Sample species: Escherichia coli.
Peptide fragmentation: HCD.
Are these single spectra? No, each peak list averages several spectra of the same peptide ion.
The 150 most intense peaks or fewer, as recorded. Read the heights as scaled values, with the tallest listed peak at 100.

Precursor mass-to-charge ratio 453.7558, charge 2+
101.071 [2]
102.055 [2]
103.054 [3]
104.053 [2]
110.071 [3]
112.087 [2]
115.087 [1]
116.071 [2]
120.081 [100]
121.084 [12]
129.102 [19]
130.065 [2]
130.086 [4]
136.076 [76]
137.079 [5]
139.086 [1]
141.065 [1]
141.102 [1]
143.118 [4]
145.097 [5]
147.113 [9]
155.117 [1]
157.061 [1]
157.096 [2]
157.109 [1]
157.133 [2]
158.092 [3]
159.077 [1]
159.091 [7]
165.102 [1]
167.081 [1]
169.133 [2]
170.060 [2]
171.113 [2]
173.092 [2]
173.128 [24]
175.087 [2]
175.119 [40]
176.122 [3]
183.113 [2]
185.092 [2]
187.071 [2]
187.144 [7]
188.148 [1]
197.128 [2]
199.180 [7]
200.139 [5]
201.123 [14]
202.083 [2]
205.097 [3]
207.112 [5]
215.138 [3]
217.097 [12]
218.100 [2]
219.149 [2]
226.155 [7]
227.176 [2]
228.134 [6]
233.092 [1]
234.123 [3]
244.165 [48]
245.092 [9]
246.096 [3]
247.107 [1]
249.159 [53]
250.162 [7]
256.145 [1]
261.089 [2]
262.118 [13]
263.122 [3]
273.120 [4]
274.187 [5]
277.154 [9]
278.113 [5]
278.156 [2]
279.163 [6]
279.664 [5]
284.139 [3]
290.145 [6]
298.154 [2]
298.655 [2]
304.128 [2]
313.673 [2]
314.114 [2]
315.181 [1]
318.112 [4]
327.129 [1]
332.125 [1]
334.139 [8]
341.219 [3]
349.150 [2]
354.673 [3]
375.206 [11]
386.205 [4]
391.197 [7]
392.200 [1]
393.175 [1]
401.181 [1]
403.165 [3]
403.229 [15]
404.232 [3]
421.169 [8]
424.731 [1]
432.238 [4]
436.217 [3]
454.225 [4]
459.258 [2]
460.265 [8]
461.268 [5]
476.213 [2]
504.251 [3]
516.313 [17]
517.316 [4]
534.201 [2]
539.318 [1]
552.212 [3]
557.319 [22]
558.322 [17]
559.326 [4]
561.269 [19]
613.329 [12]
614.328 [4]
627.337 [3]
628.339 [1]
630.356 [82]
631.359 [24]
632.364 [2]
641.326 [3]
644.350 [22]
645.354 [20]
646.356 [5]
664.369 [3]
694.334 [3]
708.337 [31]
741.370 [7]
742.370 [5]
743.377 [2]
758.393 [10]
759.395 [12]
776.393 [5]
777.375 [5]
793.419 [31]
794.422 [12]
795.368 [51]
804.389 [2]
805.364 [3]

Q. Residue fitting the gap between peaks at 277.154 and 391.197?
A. The observed gap, 114.043, agrees with the residue mass of asparagine (N), 114.043.

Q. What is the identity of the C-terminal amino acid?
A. Arginine [R].

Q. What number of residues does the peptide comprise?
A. A total of 7 residues.

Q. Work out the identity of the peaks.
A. 630.356 = y(5), 136.076 = imm(Y), 249.159 = a(2), 175.119 = y(1), 793.419 = y(6), 631.359 = y(5) iso1, 516.313 = y(4), 403.229 = y(3), 794.422 = y(6) iso1, 613.329 = y(5)-NH3, 277.154 = b(2), 391.197 = b(3), 250.162 = a(2) iso1, 290.145 = y(2), 776.393 = y(6)-NH3, 137.079 = imm(Y) iso1, 386.205 = y(3)-NH3, 614.328 = y(5)-NH3 iso1, 273.120 = y(2)-NH3, 517.316 = y(4) iso1, 176.122 = y(1) iso1, 404.232 = y(3) iso1, 341.219 = internal NLI, 158.092 = y(1)-NH3, 632.364 = y(5) iso2, 112.087 = imm(R-NH3), 278.156 = b(2) iso1, 392.200 = b(3) iso1, 157.109 = y(1)-H2O

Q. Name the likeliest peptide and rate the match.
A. LYNLIDR
Probability correct: 99%

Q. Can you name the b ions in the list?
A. b2 and b3.

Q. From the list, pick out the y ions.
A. y1, y2, y3, y4, y5 and y6.

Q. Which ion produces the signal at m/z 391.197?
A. What appears at m/z 391.197 is b(3), namely the first 3 residues (LYN), charge 1+.